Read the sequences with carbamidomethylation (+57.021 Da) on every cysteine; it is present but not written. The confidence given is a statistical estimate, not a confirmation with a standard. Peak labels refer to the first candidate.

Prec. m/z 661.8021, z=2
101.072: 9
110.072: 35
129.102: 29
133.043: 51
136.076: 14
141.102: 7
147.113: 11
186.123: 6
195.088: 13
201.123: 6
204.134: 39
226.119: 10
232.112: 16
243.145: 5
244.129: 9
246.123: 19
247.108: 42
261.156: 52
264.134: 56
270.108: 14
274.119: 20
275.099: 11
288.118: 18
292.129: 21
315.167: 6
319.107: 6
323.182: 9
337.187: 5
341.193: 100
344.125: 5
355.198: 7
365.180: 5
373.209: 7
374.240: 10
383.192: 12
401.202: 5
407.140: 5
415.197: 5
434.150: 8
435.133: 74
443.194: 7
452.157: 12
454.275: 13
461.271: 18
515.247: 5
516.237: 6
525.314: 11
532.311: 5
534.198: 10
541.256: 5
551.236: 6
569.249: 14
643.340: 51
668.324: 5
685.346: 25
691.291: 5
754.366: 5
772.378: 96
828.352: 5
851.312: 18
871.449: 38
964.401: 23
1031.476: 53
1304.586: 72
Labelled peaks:
m/z 341.193: y3
m/z 772.378: y7
m/z 435.133: b3-NH3
m/z 264.134: a2
m/z 1031.476: y9
m/z 133.043: imm C(cam)
m/z 204.134: y2
m/z 871.449: y8
m/z 110.072: imm H
m/z 129.102: y1-H2O
m/z 685.346: y6
m/z 964.401: b8-H2O
m/z 292.129: b2
m/z 274.119: b2-H2O
m/z 851.312: b7-H2O
m/z 136.076: imm Y
m/z 454.275: y4
m/z 195.088: int(HG)
m/z 452.157: b3
m/z 147.113: y1
m/z 525.314: y5
m/z 275.099: b2-NH3
m/z 534.198: b4-NH3
m/z 323.182: y3-H2O
m/z 101.072: a1
m/z 434.150: b3-H2O
m/z 186.123: y2-H2O
m/z 516.237: y9++
m/z 551.236: b4
m/z 319.107: int(SCA)
m/z 668.324: y6-NH3
m/z 754.366: y7-H2O
Interpretation: QYCVSCAIHGK
Estimated probability: 0.99
Modifications: only the fixed ones | Precursor error: -0.8 ppm | Explained intensity: 64% | Backbone bonds with an ion: 9 of 10 | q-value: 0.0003 | Observed mass: 1321.590 Da | Order taken from the database: Q1-Y2

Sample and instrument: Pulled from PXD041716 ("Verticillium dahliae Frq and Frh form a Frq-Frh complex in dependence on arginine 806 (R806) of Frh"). This sample is of Verticillium dahliae JR2 origin. The proteins had been digested by trypsin. Instrument of acquisition: Q Exactive HF. Fragments with a clear isotope pattern were recalculated as singly charged ions.